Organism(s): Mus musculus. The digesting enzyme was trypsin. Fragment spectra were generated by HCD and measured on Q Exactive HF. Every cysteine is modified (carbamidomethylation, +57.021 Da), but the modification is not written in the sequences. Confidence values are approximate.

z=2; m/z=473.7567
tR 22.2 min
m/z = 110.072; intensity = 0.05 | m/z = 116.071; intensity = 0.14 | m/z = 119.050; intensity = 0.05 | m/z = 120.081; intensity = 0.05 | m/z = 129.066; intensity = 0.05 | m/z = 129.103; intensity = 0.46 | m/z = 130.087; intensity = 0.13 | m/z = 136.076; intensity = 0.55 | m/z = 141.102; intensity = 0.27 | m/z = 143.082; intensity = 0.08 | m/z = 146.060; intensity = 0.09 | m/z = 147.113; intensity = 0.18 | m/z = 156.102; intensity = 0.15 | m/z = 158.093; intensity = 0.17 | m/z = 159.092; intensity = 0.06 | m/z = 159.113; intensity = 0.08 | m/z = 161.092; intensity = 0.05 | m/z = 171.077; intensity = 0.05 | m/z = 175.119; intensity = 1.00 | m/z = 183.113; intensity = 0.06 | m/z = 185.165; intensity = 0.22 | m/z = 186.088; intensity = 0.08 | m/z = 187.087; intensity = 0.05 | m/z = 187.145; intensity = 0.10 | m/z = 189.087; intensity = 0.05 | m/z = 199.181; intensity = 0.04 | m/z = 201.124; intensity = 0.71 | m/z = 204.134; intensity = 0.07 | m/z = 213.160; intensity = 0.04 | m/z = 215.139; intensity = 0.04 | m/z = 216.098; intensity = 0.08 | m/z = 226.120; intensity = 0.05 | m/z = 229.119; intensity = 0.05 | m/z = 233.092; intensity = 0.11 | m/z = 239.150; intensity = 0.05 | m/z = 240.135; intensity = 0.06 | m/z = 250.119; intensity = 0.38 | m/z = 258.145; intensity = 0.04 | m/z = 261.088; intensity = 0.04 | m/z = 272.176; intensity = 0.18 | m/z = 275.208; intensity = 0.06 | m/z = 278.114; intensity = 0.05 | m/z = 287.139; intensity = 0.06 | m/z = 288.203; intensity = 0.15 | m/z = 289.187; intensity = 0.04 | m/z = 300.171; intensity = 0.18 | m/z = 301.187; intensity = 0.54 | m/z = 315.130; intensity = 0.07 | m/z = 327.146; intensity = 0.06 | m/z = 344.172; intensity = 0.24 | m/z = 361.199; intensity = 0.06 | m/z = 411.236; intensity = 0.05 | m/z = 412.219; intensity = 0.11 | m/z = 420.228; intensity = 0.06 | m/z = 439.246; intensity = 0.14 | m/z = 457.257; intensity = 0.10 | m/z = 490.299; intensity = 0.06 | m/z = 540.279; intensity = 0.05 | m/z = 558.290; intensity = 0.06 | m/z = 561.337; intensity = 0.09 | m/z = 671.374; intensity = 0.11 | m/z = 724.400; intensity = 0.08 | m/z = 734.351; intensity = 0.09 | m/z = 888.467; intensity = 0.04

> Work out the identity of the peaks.
y1+ at 147.113, y3+ at 289.187, y4+ at 420.228, y7+ at 734.351, b2+ at 213.160, y1-H2O+ at 129.103, y1-NH3+ at 130.087, y2-NH3+ at 201.124, a2+ at 185.165

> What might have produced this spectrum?
#1 LVNAEMAAK	almost certain

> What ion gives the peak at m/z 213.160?
What appears at m/z 213.160 is b2+, namely the first 2 residues (LV), charge 1+.